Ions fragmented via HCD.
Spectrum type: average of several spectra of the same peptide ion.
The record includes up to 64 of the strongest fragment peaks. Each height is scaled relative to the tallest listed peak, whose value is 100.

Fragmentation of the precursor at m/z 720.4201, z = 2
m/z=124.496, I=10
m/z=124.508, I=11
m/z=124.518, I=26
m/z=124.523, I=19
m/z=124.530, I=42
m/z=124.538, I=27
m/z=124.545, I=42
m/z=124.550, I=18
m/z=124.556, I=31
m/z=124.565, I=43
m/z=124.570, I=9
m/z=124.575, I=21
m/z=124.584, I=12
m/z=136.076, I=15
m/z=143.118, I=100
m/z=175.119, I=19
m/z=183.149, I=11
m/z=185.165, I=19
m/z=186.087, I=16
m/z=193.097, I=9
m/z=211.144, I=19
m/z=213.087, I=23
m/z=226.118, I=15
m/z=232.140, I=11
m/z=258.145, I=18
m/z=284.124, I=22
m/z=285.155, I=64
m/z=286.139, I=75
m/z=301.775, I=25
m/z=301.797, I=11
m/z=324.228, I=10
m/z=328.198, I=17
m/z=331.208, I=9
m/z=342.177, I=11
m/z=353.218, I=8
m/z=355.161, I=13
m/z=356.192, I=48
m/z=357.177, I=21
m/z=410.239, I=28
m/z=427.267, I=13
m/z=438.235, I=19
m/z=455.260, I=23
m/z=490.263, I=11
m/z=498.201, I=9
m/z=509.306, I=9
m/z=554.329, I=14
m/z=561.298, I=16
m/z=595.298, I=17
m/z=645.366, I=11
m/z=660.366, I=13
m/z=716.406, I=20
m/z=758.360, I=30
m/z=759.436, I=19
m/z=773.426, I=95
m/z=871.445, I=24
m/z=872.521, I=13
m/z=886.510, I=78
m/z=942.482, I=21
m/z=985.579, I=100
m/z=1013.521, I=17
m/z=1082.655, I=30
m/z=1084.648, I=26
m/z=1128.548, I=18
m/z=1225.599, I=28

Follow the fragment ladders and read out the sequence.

From precursor m/z 720.4201 and charge 2+, the neutral mass comes to 1438.826 Da.

y series, reading in from the C-terminus, initial value water plus a proton (19.018):
y1 175.119: +156.101 = R
y2 232.140: +57.021 = G
y3 331.208: +99.068 = V
y 645.366: +314.158 = a gap that fits K + W (order open)
y 716.406: +71.040 = A
y 773.426: +57.020 = G
y 886.510: +113.084 = L/I
y 985.579: +99.069 = V
y 1084.648: +99.069 = V
Step from the final y ion to the whole peptide (MH+): 355.18 = a stretch that the mass alone does not identify

b ladder from the N-terminus, baseline proton = 1.007:
b 285.155: +284.148 = a gap that fits Q + R (order open)
b 356.192: +71.037 = A
b 455.260: +99.068 = V
b 554.329: +99.069 = V

Putting the steps together: <gap 284.148>AVVLGA<gap 314.158>VGR. This is not a full sequence. Leu and Ile weigh the same, so both are written L.

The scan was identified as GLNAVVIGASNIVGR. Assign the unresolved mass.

284.148 = GLN (calculated 284.148)
314.158 = SNI (calculated 314.159)
Whole peptide: calculated 1438.826 Da, measured 1438.826.

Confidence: 99%
Peak annotations: y10 (985.579), a2 (143.118), y8 (773.426), y9 (886.510), b3 (285.155), b4 (356.192), y11 (1084.648), b5 (455.260), y7 (716.406), b5-NH3 (438.235), y1 (175.119), a4 (328.198), internal NA (186.087), b6 (554.329), y4-NH3 (427.267), y6 (645.366), y2 (232.140), y3 (331.208)